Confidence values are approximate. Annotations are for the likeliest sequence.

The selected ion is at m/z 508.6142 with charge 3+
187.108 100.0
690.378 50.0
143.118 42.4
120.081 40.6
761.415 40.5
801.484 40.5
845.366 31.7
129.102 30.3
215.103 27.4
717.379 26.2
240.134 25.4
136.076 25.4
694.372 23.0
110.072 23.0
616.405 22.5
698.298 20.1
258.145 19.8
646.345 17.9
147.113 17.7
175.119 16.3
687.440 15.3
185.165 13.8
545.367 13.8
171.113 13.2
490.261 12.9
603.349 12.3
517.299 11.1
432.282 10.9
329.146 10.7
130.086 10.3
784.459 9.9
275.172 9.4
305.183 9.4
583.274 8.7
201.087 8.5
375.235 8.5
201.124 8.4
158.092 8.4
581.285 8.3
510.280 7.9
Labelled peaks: 147.11 (y1), 275.17 (y2), 517.30 (y4), 646.35 (y5), 717.38 (y6), 694.37 (b6), 129.10 (y1-18), 130.09 (y1-17), 258.15 (y2-17), 110.07 (imm. H)
Leading candidate: ILHC(+57.02)LGLAEEIQK
How sure: 0.98
Other contenders: none close
Formula: C67H114N18O20S
Precursor error: +2.0 ppm
Explained intensity: 22%
From protein: Biliverdin reductase A (BLVRA, P53004)
Protein positions: 278-290
Measured neutral mass: 1522.821 Da

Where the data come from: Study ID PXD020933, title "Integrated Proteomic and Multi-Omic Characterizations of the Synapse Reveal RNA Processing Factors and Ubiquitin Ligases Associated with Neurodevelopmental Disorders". The study covers Homo sapiens and Mus musculus. Sample conditions: strain: hiPSC-derived induced neurons; material: induced neurons; time: 3 weeks; extract: postsynaptic density fraction. For digestion, trypsin was used. Instrument used: Q Exactive. Fragmentation used: HCD.